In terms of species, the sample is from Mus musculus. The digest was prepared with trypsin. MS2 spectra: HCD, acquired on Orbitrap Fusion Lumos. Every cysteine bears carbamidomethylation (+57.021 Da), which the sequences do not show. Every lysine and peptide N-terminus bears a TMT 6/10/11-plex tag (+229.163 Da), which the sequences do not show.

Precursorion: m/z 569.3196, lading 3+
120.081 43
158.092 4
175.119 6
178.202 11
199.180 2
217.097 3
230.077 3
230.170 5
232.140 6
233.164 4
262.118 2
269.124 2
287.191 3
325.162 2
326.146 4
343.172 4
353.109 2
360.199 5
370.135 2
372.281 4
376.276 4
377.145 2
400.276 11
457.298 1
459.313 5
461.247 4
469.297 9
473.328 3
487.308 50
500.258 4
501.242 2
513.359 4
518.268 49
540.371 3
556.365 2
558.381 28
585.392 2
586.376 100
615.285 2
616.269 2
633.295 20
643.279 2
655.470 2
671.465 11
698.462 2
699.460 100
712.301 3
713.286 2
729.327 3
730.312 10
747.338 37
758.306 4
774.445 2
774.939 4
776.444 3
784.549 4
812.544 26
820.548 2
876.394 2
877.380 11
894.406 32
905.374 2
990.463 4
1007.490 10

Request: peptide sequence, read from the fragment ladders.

For precursor m/z 569.3196 and charge 3+: neutral mass 1704.937 Da.

y-ion ladder, read starting at the C-terminus, from H2O plus a proton (19.018):
y1 175.119: +156.101 = R
y2 232.140: +57.021 = G
y3 360.199: +128.059 = Q
y4 461.247: +101.048 = T
y5 518.268: +57.021 = G
y6 633.295: +115.027 = D
y7 747.338: +114.043 = N
y8 894.406: +147.068 = F
y9 1007.490: +113.084 = L/I
The last y ion falls 698.45 short of MH+, which corresponds to a gap that this step does not resolve

Start at 1.007 (a proton) and follow the b series from the N-terminus:
b1 287.191: +286.184 = G with the terminal +229.16
b2 400.276: +113.085 = L/I
b3 487.308: +87.032 = S
b4 586.376: +99.068 = V
b5 699.460: +113.084 = L/I
b6 812.544: +113.084 = L/I

Match: GLSVLLFNDGTQGR, calculated mass 1704.936 Da. The mass differences alone cannot distinguish L from I.

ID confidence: almost certain
Annotated peaks: 120.081 is F immonium, 158.092 is y1-NH3, 175.119 is y1, 230.077 is internal ND, 230.170 is cleaved tag, 232.140 is y2, 262.118 is internal FN, 287.191 is b1, 343.172 is y3-NH3, 360.199 is y3, 372.281 is a2, 377.145 is internal FND, 400.276 is b2, 459.313 is a3, 461.247 is y4, 469.297 is b3-H2O, 487.308 is b3, 500.258 is y5-H2O, 501.242 is y5-NH3, 518.268 is y5, 558.381 is a4, 586.376 is b4, 615.285 is y6-H2O, 616.269 is y6-NH3, 633.295 is y6, 671.465 is a5, 699.460 is b5, 729.327 is y7-H2O, 730.312 is y7-NH3, 747.338 is y7, 784.549 is a6, 812.544 is b6, 876.394 is y8-H2O, 877.380 is y8-NH3, 894.406 is y8, 990.463 is y9-NH3, 1007.490 is y9